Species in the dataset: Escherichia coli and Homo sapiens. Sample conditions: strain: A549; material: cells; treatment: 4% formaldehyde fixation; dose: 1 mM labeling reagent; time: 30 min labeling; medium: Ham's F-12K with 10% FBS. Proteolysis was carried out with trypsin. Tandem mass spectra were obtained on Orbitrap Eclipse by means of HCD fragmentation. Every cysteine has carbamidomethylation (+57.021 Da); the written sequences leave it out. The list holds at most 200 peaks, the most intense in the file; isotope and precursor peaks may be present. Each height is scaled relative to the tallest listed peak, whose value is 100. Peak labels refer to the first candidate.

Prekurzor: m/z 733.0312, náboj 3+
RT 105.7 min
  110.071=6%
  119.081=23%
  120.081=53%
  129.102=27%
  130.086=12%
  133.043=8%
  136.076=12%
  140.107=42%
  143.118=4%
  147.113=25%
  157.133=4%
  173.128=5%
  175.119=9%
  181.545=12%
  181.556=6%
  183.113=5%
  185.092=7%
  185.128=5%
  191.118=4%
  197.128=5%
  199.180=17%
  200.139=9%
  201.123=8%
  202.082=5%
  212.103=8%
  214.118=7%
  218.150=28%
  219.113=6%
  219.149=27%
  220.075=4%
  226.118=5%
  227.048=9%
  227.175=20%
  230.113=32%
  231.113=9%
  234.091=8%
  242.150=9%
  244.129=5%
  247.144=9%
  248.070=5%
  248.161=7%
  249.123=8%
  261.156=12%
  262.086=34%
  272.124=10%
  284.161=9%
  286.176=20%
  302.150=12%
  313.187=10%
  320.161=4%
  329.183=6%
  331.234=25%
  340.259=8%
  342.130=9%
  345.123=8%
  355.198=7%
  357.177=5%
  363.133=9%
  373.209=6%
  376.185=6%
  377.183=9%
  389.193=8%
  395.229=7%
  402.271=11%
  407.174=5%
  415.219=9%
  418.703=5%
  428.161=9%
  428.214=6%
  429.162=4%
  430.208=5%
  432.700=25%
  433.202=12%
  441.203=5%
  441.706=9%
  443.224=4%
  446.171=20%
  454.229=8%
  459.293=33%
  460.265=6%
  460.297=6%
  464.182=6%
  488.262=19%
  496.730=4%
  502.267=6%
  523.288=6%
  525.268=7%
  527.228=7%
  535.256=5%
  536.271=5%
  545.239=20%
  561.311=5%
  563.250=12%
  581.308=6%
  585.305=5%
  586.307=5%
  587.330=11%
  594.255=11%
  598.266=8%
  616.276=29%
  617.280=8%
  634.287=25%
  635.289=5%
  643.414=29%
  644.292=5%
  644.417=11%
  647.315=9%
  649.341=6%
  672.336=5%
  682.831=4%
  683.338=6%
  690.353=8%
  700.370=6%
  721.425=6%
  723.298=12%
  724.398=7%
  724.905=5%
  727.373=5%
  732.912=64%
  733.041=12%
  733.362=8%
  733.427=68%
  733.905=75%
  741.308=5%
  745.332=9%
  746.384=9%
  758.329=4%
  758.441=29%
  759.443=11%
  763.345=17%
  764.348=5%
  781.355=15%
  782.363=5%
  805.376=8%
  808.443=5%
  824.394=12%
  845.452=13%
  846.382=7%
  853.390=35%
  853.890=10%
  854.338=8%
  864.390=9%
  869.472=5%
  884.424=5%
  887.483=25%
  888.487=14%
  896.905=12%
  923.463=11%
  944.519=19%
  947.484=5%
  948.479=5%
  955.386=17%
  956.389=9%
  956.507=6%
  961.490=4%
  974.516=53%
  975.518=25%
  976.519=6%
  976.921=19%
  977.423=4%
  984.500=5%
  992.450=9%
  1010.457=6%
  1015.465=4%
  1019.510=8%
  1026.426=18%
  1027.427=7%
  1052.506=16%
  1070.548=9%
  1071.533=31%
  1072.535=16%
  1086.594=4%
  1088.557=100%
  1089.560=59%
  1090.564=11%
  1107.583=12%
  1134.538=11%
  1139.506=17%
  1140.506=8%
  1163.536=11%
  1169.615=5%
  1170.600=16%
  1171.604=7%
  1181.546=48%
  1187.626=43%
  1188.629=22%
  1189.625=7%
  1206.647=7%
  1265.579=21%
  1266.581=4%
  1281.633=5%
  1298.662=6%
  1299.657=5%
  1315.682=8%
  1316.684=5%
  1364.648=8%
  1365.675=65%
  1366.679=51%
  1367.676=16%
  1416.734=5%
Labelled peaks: imm(F) = 120.081 | y1-H2O = 129.102 | y1-NH3 = 130.086 | imm(C(cam)) = 133.043 | y1 = 147.113 | int(AL-CO) = 157.133 | int(AL) = 185.128 | int(AF-CO) = 191.118 | y2-H2O = 200.139 | y2-NH3 = 201.123 | int(NS) = 202.082 | int(TQ-H2O) = 212.103 | int(VN) = 214.118 | y2 = 218.150 | int(AF) = 219.113 | int(TQ) = 230.113 | int(FT-H2O) = 231.113 | a2 = 234.091 | int(K(+56.03)G) = 242.150 | int(FT) = 249.123 | b2 = 262.086 | int(AFT-H2O) = 302.150 | int(K(+56.03)GA) = 313.187 | int(AFT) = 320.161 | int(TQV) = 329.183 | y3 = 331.234 | b3-H2O = 345.123 | int(DK(+56.03)G) = 357.177 | b3 = 363.133 | int(TTVA) = 373.209 | int(FTQ) = 377.183 | y4 = 402.271 | int(DK(+56.03)GA) = 428.214 | int(TQVN) = 443.224 | b4-H2O = 446.171 | y5 = 459.293 | y5 13C = 460.297 | b4 = 464.182 | a5 = 535.256 | y10-NH3++ = 536.271 | b5-H2O = 545.239 | b5 = 563.250 | b6-H2O = 616.276 | b6-H2O 13C = 617.280 | b6 = 634.287 | b6 13C = 635.289 | y6 = 643.414 | y6 13C = 644.417 | y12-H2O++ = 649.341 | y7 = 758.441 | y7 13C = 759.443 | b7-H2O = 763.345 | b7-H2O 13C = 764.348 | b7 = 781.355 | b7 13C = 782.363 | b8-H2O = 864.390 | y8-H2O = 869.472 | y8 = 887.483 | y8 13C = 888.487 | y9-H2O = 956.507 | y9 = 974.516 | y9 13C = 975.518 | y9 13C2 = 976.519 | b9-H2O = 992.450 | b9 = 1010.457 | y10-H2O = 1070.548 | y10-NH3 = 1071.533 | y10-NH3 13C = 1072.535 | y10 = 1088.557 | y10 13C = 1089.560 | y10 13C2 = 1090.564 | y11-H2O = 1169.615 | y11-NH3 = 1170.600 | y11-NH3 13C = 1171.604 | y11 = 1187.626 | y11 13C = 1188.629 | y11 13C2 = 1189.625 | y12-NH3 = 1298.662 | y12-NH3 13C = 1299.657 | y12 = 1315.682 | y12 13C = 1316.684 | y13 = 1416.734
Candidate: TCTTVAFTQVNSEDK(+56.03)GALAK - 90%
Matched intensity: 46%
Source protein: Large ribosomal subunit protein eL8 (RPL7A, P62424)
Order not shown by the fragments: T1-C2